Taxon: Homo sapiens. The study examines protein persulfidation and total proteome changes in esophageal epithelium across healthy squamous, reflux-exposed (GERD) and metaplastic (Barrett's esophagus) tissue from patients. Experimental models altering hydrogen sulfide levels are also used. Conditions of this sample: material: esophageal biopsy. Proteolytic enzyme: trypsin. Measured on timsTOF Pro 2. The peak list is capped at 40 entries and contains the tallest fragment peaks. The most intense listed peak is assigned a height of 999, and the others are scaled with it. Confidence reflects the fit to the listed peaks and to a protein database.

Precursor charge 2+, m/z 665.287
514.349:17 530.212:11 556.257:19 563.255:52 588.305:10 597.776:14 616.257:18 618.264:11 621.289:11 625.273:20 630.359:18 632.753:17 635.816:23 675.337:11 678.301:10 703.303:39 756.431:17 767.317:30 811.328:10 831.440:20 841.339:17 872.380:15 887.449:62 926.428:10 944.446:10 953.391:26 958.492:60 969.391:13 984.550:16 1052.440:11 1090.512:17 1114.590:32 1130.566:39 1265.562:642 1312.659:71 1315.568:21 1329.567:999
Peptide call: GRM(ox)QYDWSDR (0.90)
Modifications: oxidation on M3; Matched intensity: 47%; Cleavages seen: 4 of 9; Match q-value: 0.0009; Protein match: Periplakin (PPL, O60437); Protein positions: 235-244; Measured neutral mass: 1328.559 Da; Residues the ladder does not order: G1-M3, Y5-D6, S8-R10
Identified fragments: parent 1329.567, y4 563.255, b6 767.317, b7 953.391, y6 841.339, y7 969.391, y8-CH4SO 1052.440